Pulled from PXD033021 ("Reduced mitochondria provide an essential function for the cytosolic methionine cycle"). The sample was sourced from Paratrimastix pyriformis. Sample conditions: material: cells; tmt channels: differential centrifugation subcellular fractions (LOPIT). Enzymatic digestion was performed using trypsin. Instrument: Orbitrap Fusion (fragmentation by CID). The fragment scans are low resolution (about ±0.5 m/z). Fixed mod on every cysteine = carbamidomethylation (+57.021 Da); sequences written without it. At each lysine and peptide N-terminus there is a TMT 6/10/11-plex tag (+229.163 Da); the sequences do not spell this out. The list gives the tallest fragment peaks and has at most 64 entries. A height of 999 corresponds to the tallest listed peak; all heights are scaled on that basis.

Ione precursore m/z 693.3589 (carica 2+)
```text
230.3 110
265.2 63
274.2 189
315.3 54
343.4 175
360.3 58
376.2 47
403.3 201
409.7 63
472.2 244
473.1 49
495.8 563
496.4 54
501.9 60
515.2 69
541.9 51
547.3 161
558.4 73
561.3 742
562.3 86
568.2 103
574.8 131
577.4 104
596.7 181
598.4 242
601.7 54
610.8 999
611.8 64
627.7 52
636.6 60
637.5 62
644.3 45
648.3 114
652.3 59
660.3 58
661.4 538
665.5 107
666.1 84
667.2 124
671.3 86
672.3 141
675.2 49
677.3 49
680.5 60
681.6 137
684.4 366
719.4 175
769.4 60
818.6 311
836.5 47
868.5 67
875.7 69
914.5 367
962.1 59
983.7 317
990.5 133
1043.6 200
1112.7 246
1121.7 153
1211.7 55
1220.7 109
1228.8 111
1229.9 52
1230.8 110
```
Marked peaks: 265.2 is y2 +VM[+15.9949]; 568.2 is y5 +GDM; 667.2 is y6 +V; 1043.6 is y10; 343.4 is b1 +L; 577.4 is b3 +PH; 648.3 is b4 +A; 719.4 is b5 +A; 818.6 is b6 +V; 875.7 is b7 +G; 990.5 is b8 +D; 495.8 is b8++; 1121.7 is b9 +M; 561.3 is b9++; 1220.7 is b10 +V; 610.8 is b10++; 315.3 is a1; 684.4 is precursor-H2O++
Best candidate: LPHAAVGDMVM[+15.9949] (prob. 0.99)
Modified residues: oxidation on M11; Molecular formula: C57[13C]4H101N14[15N]O17S2; Calculated monoisotopic mass: 1384.7046 Da; Error: -1.0 ppm; Explained intensity: 46%; From protein: 60S ribosomal protein L23 (PAPYR_3987, A0ABQ8UN69); Organism: Paratrimastix pyriformis; Precursor neutral mass: 1384.703 Da; Cleavage: one end was not made by the enzyme; Order taken from the database: P2-H3